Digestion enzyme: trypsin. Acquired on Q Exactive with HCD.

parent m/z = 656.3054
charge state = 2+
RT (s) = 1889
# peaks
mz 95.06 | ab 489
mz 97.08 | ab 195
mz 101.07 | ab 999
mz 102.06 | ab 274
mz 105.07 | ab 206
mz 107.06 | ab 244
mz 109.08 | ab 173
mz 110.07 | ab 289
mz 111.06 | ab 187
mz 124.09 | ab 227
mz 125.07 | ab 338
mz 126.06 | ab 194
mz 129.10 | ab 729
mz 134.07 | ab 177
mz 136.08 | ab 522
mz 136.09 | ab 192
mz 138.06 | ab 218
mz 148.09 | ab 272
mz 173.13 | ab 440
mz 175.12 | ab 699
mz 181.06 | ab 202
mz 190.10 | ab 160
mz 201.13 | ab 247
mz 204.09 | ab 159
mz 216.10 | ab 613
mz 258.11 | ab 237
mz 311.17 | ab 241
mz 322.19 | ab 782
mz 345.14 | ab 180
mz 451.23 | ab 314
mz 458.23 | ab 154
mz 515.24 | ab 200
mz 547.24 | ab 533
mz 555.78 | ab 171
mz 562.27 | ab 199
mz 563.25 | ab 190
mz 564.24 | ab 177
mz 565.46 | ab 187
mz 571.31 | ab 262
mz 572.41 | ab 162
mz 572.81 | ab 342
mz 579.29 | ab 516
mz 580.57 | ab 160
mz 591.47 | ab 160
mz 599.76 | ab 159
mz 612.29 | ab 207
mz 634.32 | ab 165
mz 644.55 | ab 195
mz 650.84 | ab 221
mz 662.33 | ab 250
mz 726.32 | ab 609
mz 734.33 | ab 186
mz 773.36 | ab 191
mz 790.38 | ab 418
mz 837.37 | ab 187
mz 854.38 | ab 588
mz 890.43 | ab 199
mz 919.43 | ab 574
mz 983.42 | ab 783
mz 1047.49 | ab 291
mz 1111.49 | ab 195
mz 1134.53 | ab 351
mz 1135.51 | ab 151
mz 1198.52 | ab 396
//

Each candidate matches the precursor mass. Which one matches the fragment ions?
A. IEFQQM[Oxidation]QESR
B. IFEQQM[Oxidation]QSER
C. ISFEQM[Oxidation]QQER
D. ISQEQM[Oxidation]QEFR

(D)
Matched ions (b and y): 3 for A, 3 for B, 5 for C and 12 for D.

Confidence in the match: 0.99
Explained peaks: 101.07 -> Imm-Q | 983.42 -> y7 | 322.19 -> y2 | 175.12 -> y1 | 726.32 -> y5 | 854.38 -> y6 | 919.43 -> y7-CH4SO | 547.24 -> y8-H2O 2+ | 579.29 -> y4 | 173.13 -> a2 | 790.38 -> y6-CH4SO | 1198.52 -> y9 | 1134.53 -> y9-CH4SO | 451.23 -> y3 | 1047.49 -> y8-CH4SO | 102.06 -> Imm-E | 662.33 -> y5-CH4SO | 201.13 -> b2 | 311.17 -> b3-H2O | 1111.49 -> y8 | 837.37 -> y6-NH3 | 345.14 -> internal-SQE | 599.76 -> y9 2+ | 458.23 -> b4